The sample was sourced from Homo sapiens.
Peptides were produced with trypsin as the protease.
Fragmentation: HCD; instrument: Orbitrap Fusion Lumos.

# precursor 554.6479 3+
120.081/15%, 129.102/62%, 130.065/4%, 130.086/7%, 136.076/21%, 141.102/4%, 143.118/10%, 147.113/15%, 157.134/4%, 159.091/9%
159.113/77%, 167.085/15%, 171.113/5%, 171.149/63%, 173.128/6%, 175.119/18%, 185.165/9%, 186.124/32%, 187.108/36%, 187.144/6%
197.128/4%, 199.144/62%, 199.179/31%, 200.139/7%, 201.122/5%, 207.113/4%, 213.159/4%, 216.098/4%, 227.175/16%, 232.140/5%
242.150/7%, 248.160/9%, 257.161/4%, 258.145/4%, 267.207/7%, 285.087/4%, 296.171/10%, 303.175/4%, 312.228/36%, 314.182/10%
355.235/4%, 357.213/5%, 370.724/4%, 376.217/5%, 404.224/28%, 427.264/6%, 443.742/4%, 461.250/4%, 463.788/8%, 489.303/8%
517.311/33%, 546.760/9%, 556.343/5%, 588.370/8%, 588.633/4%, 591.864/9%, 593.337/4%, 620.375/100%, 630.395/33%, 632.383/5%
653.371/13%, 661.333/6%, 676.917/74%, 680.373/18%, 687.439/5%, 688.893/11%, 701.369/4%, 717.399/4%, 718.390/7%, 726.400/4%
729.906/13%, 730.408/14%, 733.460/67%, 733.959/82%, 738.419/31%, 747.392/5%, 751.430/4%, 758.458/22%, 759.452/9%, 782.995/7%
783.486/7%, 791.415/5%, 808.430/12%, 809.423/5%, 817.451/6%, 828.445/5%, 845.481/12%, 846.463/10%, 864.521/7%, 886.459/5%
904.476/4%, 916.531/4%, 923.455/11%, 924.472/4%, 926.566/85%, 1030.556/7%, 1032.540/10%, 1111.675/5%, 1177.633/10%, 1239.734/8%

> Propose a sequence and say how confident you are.
SVVAKFNASQLITQR
How sure: 99%

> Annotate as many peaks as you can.
F immonium: 120.081
a2: 159.113
y1: 175.119
b2: 187.108
y2: 303.175
internal QLI: 355.235
b4: 357.213
y6-H2O^2: 370.724
y3: 404.224
b9-H2O^2: 443.742
internal AKFN: 461.250
y4: 517.311
y5: 630.395
b6: 632.383
y11^2: 653.371
b13^2: 680.373
y12^2: 688.893
y13-NH3^2: 729.906
y13-NH3^2 isotope: 730.408
y13^2: 738.419
y6: 758.458
b8: 817.451
y7-NH3: 828.445
y7: 845.481
b9: 904.476
y8: 916.531
y9: 1030.556
b10: 1032.540
y10: 1177.633

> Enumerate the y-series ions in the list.
y1, y2, y3, y4, y5, y6, y7, y8, y9, y10, y11, y12 and y13.

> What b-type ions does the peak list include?
b2, b4, b6, b8, b9, b10 and b13.

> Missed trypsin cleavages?
Total missed: 1 (after K5).

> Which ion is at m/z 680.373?
m/z 680.373 represents b13^2, namely the first 13 residues (SVVAKFNASQLIT), charge 2+.